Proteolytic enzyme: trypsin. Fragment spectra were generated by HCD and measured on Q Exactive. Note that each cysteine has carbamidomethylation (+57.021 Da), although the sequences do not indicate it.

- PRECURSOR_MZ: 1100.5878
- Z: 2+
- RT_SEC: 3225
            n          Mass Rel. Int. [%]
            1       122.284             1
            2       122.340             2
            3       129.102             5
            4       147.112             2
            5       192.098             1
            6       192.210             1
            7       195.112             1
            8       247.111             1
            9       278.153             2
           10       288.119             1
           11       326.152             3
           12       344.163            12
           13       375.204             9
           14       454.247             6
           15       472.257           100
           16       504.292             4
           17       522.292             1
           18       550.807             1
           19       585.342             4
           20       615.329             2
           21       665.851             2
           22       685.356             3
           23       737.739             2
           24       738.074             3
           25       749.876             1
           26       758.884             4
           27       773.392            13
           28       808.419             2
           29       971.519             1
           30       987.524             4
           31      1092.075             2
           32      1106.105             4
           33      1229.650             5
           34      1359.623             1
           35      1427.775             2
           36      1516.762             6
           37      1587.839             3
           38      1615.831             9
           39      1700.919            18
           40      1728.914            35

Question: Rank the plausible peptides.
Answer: SRIFPGDTILETGEVIPPMK (very strong, 99%)

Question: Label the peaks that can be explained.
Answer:
- y1, 147.112
- y2, 278.153
- y3, 375.204
- y4, 472.257
- y5, 585.342
- y9, 971.519
- y13, 1427.775
- b4, 504.292
- b7, 773.392
- b9, 987.524
- b10++, 550.807
- b11, 1229.650
- b11++, 615.329
- b12++, 665.851
- b14, 1516.762
- b14++, 758.884
- b15, 1615.831
- b15++, 808.419
- b16, 1728.914
- y1-H2O, 129.102
- y4-H2O, 454.247
- b13-H2O++, 685.356
- b14-H2O++, 749.876
- a15, 1587.839
- a16, 1700.919
- precursor-NH3++, 1092.075
- internal PP, 195.112
- internal ETG, 288.119
- internal PPM, 326.152

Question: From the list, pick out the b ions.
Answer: b4, b7, b9, b10, b11, b12, b14, b15 and b16.